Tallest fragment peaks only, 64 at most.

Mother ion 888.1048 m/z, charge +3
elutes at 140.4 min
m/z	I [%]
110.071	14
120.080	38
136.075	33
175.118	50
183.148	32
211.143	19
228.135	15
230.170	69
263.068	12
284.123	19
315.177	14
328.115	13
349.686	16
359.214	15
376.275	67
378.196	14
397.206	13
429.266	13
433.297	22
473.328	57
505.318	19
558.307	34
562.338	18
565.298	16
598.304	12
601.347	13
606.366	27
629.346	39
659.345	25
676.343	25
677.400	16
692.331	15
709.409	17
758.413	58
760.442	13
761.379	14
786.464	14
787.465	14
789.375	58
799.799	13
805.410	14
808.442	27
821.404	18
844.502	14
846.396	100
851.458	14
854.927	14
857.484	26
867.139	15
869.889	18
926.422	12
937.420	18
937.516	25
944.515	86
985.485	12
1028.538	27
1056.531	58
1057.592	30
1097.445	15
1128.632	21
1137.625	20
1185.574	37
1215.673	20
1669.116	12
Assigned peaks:
175.118  y1
659.345  y5
758.413  y6
857.484  y7
944.515  y8
1057.592  y9
1128.632  y10
1215.673  y11
429.266  b2
558.307  b3
629.346  b4
789.375  b5
846.396  b6
1056.531  b8
1185.574  b9
926.422  b7-NH3
601.347  a4
761.379  a5
1028.538  a8
183.148  int PL-CO
211.143  int PL
228.135  int VQ
263.068  int M(ox)D
397.206  int GPLE
230.170  intact tag
Peptide: (tmt)-AQEAC(cam)GPLEM(ox)DSALSVVQNLER (confidence 99%)
Formula: C107[13C]4H185N30[15N]O40S2; Error: -0.6 ppm; Share of listed intensity explained: 53%; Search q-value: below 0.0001; Taxon: Felis catus; Measured neutral mass: 2661.293 Da; Residues whose order the peaks leave open: A1-Q2, P7-L8, M10-D11, Q18-E21

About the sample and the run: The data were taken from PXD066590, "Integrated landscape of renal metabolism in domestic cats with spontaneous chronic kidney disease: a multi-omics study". The sample comes from Felis catus. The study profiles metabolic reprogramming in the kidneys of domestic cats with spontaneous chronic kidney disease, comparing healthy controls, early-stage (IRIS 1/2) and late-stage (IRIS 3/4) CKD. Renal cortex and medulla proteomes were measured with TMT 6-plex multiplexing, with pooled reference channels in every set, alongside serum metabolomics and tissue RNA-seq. Sample details: material: kidney cortex. Proteolysis was carried out with trypsin. Data were collected on Orbitrap Fusion Lumos.